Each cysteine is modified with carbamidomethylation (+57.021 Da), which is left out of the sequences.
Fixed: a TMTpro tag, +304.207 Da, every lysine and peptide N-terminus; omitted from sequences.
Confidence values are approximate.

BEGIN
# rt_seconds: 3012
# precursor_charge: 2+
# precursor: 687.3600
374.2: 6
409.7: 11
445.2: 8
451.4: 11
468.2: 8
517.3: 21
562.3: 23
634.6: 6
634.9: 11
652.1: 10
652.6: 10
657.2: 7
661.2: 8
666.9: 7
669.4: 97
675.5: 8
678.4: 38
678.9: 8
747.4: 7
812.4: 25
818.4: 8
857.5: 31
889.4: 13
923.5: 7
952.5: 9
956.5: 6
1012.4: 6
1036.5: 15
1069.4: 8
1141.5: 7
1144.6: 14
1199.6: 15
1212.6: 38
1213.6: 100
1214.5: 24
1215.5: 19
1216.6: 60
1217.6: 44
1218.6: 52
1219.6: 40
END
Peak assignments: 812.4 is y7, 1012.4 is y9 +AE, 562.3 is b3 +GAE, 747.4 is b5 +GQ, 818.4 is b6 +A, 889.4 is b7 +A, 1036.5 is b8 +F, 1199.6 is b9 +Y, 468.2 is y3-NH3, 923.5 is y8-H2O, 678.4 is p-H2O²⁺
Sequence: GAEGQAAFYR (99%)
Modified residues: only the fixed ones
Formula: C55[13C]7H93N15[15N]2O18
Precursor error: -0.4 ppm
From protein: Oxidoreductase (KY5_0855c, A0A291Q2X6)
Position in protein: 189-198

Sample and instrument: The specimen is from Streptomyces formicae. The sample: material: whole-cell biomass; medium: SFM agar; time: 5 days growth. The digestion used trypsin. The instrument in this experiment was Orbitrap Eclipse; ions were fragmented by CID. Fragment tolerance: 0.5 m/z.